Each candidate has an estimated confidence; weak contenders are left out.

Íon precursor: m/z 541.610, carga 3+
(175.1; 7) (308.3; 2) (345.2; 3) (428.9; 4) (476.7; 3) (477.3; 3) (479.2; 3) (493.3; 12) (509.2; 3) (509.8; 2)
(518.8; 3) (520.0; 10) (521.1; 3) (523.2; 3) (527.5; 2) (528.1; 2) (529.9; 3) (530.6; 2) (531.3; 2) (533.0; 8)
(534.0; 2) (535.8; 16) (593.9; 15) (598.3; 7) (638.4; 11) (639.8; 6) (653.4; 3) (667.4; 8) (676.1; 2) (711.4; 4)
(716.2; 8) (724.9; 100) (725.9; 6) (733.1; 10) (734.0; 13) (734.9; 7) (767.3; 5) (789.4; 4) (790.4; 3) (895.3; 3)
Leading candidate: [TMT6plex]-DRNIQESNFDR (very strong)
Modified residues: a TMT 6/10/11-plex tag on the N-terminus
Molecular formula: C64[13C]4H108N21[15N]O24
Bond coverage: 8 of 10
Observed mass: 1621.808 Da
Fragment matches:
  175.1 y1
  308.3 b3²⁺
  345.2 b1
  428.9 b5²⁺
  493.3 b6²⁺
  535.8 parent-H2O³⁺
  593.9 b8²⁺
  598.3 b3-NH3
  638.4 y5
  639.8 y10²⁺
  667.4 b9²⁺
  711.4 b4-NH3
  724.9 b10²⁺
  767.3 y6
  895.3 y7

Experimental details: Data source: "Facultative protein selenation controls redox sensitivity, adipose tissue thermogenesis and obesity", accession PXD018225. The sample originates from Mus musculus. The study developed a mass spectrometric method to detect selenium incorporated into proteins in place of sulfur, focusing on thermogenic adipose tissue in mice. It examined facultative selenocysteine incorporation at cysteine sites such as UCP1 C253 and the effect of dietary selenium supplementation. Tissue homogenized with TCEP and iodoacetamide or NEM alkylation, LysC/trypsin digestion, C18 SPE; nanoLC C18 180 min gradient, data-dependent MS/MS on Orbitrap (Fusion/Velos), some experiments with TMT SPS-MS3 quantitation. enzyme=trypsin. Instrument: LTQ Orbitrap Velos, CID. Expect fragment mass errors of up to 0.5 m/z.